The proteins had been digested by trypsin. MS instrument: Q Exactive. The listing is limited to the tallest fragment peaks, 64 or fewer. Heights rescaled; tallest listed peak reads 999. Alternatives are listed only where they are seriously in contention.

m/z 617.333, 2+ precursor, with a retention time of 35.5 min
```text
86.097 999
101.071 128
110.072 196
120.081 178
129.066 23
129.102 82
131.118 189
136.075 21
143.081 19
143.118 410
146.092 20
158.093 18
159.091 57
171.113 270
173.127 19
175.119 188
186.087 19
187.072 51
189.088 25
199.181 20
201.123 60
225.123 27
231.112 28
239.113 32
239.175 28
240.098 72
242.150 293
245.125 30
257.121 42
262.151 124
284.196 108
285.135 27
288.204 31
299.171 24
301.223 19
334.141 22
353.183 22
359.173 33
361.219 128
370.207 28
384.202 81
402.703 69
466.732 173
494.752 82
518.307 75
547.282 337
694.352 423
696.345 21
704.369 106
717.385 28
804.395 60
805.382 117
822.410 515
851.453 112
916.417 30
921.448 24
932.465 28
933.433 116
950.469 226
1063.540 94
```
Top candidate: GILQQFGEVSR, almost certain, 99%
Elemental formula: C54H88N16O17
Calculated mass: 1232.6513 Da
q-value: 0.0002
Neutral mass: 1232.651 Da
Order not shown by the fragments: G1-I2, G7-E8
Labelled peaks:
immonium L/I: 86.097
immonium Q: 101.071
immonium F: 120.081
a2: 143.118
y1-NH3: 158.093
b2: 171.113
y1: 175.119
int. GE: 187.072
int. LQ: 242.150
y2-NH3: 245.125
y2: 262.151
b3: 284.196
int. FGE: 334.141
y3: 361.219
int. LQQ: 370.207
y7-H2O^2+: 402.703
y8-H2O^2+: 466.732
y5: 547.282
y6: 694.352
y7-H2O: 804.395
y7-NH3: 805.382
y7: 822.410
y8-H2O: 932.465
y8-NH3: 933.433
y8: 950.469